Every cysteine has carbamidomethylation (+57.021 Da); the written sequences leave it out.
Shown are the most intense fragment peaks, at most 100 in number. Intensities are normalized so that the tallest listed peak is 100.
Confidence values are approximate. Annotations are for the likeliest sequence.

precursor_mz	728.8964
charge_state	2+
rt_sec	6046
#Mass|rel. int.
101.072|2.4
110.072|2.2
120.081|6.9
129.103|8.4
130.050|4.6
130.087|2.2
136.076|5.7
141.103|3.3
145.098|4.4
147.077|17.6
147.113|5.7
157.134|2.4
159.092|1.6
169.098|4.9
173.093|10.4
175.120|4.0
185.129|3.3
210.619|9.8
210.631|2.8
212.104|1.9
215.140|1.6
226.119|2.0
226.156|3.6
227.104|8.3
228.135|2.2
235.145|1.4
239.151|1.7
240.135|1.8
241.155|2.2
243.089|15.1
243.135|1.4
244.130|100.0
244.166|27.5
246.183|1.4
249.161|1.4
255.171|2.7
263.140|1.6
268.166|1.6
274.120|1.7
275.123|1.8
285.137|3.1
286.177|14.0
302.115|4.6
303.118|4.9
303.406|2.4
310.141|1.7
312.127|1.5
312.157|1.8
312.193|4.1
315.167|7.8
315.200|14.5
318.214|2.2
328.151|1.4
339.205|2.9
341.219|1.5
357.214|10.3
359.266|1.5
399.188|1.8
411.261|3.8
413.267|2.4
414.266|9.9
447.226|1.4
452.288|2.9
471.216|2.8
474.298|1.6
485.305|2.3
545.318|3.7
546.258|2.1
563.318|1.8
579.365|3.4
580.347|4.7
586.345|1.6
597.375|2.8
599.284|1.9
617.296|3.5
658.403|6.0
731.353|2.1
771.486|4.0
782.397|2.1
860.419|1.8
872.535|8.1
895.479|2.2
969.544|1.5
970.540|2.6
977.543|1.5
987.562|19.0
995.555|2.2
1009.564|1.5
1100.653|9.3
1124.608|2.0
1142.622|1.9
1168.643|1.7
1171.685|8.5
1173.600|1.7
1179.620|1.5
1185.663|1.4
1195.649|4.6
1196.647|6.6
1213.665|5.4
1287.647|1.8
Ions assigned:
- a1, 101.072
- imm F, 120.081
- y1-17, 130.050
- y1, 147.077
- y2-18, 226.119
- y2-17, 227.104
- b2-18, 239.151
- b2-17, 240.135
- y2, 244.130
- int. PET-18, 310.141
- y3, 315.167
- int. PET, 328.151
- b6-17^2+, 339.205
- int. LNL, 341.219
- int. PETA, 399.188
- int. PETAF, 546.258
- b5-18, 579.365
- b5-17, 580.347
- b5, 597.375
- y6-17, 617.296
- y8, 860.419
- b9-18, 977.543
- b9, 995.555
- b10-18, 1124.608
- b10, 1142.622
- a11, 1185.663
- b11-18, 1195.649
- b11-17, 1196.647
- b11, 1213.665
Proposed peptides:
1. QKLNLPETAFAPQ	0.90
Chemical formula: C66H105N17O20 | Calculated mass: 1455.7722 Da | Precursor error: +4.2 ppm | Intensity explained: 40% | Backbone bonds with an ion: 5 of 12 | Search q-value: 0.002 | Protein: GM03767p (mRpL12, Q9VSR5) | Protein's organism: Drosophila melanogaster | Neutral mass: 1455.778 Da

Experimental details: The sample comes from Drosophila melanogaster. Protease for the digest: trypsin. For these spectra the fragmentation method was HCD.